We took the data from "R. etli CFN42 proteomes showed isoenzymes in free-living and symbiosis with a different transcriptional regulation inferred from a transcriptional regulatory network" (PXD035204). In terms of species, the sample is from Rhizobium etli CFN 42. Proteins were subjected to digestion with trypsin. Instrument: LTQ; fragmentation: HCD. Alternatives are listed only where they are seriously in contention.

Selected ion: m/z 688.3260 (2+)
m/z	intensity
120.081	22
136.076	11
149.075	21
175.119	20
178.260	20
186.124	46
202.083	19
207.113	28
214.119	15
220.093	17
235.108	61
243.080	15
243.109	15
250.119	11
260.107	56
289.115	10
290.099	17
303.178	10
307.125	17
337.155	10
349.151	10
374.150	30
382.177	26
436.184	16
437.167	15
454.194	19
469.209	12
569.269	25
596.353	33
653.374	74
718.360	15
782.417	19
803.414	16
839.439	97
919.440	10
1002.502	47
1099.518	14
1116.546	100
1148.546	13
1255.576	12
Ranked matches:
#1 MQNYGEGPPVQR | very strong, 99%
Modified residues: none | Precursor error: +1.8 ppm | Intensity explained: 52% | Bonds covered: 8 of 11 | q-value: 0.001 | Protein's organism: Rhizobium etli | Neutral mass: 1374.637 Da | Cleavage: one end was not made by the enzyme | Order taken from the database: M1-Q2, P8-V10
Identified fragments: 136.076 imm(Y); 175.119 y1; 243.080 b2-NH3; 243.109 internal QN; 260.107 b2; 303.178 y2; 374.150 b3; 596.353 y5; 653.374 y6; 782.417 y7; 839.439 y8; 1002.502 y9; 1099.518 y10-NH3; 1116.546 y10